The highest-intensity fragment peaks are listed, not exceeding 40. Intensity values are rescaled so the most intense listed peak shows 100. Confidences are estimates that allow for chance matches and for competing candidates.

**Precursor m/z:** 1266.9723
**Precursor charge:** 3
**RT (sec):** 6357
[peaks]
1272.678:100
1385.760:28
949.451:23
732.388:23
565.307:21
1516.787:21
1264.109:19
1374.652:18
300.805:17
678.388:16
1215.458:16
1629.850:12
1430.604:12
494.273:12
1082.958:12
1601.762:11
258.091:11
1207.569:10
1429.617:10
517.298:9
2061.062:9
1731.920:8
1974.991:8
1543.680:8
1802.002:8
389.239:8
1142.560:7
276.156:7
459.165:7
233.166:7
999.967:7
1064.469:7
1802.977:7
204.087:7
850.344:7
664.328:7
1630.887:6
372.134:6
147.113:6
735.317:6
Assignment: VISH(+57.02)AISEHVEDAGVHSGDATLMLPTQTISQGAIEK
Match confidence: 0.30
Other candidates: (+57.02)-VISHAISEHVEDAGVHSGDATLMLPTQTISQGAIEK, 0.05
Peak labels (best match): 1272.678 -> y12; 1385.760 -> y13; 732.388 -> y7; 565.307 -> b5; 1516.787 -> y14; 1264.109 -> b24(2+); 1374.652 -> b12; 678.388 -> b6; 494.273 -> b4; 1601.762 -> b15; 1207.569 -> b23(2+); 517.298 -> y5; 2061.062 -> y20; 1802.002 -> y17; 389.239 -> y3; 276.156 -> y2; 147.113 -> y1

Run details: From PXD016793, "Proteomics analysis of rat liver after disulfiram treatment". Sample organism: Rattus norvegicus. The study asks how long-term dietary disulfiram changes the liver proteome in relation to its anti-obesity effects. Male Sprague-Dawley rats were fed standard diet alone or supplemented with a low or high dose of disulfiram for 12 weeks (8 per group). Livers were analysed by label-free proteomics. Sample conditions: strain: Sprague-Dawley; material: liver; treatment: disulfiram; dose: 100 mg/kg body weight; medium: standard diet; time: 12 weeks. Proteolysis: trypsin. How were the spectra acquired? On Q Exactive, using HCD.